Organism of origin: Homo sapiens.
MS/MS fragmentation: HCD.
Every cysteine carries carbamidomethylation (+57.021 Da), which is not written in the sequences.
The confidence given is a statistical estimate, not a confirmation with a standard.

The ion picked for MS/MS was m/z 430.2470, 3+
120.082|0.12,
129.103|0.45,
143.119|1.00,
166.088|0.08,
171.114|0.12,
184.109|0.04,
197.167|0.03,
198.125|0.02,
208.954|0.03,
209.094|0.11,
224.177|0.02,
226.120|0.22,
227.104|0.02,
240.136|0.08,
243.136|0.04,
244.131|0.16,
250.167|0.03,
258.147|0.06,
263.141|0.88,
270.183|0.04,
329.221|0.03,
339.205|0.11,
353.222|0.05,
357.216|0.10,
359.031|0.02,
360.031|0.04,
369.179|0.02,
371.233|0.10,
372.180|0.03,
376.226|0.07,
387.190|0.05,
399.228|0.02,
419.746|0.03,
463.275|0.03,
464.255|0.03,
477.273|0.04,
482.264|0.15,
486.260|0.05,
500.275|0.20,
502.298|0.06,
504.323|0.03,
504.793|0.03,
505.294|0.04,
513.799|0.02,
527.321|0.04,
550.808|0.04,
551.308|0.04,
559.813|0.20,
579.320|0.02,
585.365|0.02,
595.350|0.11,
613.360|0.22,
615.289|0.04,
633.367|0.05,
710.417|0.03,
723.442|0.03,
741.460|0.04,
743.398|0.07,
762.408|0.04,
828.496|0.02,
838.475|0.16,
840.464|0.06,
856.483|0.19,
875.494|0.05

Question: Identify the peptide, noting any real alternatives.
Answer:
1. GLDKLEEKLPF - very strong, 99%

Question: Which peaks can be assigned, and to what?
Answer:
* 120.082 = F immonium
* 143.119 = a2
* 166.088 = y1
* 171.114 = b2
* 243.136 = internal-LE
* 244.131 = internal-DK
* 258.147 = a3
* 263.141 = y2
* 353.222 = internal-KLE-H2O
* 357.216 = internal-LDK
* 369.179 = internal-EEK-H2O
* 371.233 = internal-KLE
* 372.180 = internal-LEE
* 376.226 = y3
* 387.190 = internal-EEK
* 486.260 = internal-DKLE
* 500.275 = internal-KLEE
* 502.298 = y8++
* 504.323 = y4
* 504.793 = b9-H2O++
* 505.294 = b9-H2O++ isotope
* 513.799 = b9++
* 527.321 = b5
* 550.808 = y9-H2O++
* 551.308 = y9-H2O++ isotope
* 559.813 = y9++
* 633.367 = y5
* 762.408 = y6
* 875.494 = y7

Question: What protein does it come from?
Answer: Perilipin-5 (PLIN5, Q00G26), residues 96 to 106.